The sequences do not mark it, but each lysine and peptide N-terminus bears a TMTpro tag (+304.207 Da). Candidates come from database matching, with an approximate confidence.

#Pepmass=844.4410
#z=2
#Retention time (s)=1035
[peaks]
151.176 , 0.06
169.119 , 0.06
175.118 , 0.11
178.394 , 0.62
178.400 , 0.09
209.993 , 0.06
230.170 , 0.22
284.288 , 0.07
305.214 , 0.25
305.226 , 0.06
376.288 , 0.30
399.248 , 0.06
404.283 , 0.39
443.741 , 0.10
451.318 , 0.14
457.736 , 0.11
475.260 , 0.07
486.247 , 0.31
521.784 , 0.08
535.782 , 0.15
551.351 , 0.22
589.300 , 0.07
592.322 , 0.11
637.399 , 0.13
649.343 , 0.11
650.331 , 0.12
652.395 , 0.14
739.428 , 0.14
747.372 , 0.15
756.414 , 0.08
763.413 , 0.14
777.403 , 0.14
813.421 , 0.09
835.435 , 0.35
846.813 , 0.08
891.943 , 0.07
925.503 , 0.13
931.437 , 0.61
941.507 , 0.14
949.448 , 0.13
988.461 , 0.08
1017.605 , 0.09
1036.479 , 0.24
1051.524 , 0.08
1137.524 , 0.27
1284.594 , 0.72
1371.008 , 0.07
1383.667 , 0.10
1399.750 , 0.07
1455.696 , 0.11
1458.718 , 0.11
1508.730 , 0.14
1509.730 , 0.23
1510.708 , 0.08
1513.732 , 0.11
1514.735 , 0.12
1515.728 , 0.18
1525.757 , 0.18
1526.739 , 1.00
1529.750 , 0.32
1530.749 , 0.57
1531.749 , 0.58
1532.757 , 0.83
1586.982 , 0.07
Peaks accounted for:
y1 +R: 175.118
y5: 475.260
y7 +GG: 589.300
y9 +TG: 747.372
y10 +W(+15.99): 949.448
y11 +S: 1036.479
y12 +T: 1137.524
y13 +F: 1284.594
b1 +V: 404.283
b2 +F: 551.351
b3 +T: 652.395
b4 +S: 739.428
b5 +W(+15.99): 941.507
y10-H2O: 931.437
a1: 376.288
precursor-H2O^2+: 835.435
tag ion: 305.214
Suggested sequence: VFTSW(+15.99)TGGGAAASR
Estimated confidence: 90%
Runners-up: none close
PTMs: oxidation on W5
Calculated monoisotopic mass: 1686.8650 Da
Matched intensity: 34%
Cleavages seen: 8 of 13
Protein: Protease 1 (P15636)
Location: 435-448
Taxon: Achromobacter lyticus

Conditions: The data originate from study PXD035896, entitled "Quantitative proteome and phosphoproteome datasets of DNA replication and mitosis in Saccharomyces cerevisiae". Sample organism: Saccharomyces cerevisiae. Sample details: strain: W303; material: cells; genotype: wild type; medium: YEPD (yeast extract, peptone, glucose); method: TMT isobaric labelling. The sample was digested using trypsin. Fragmentation by HCD.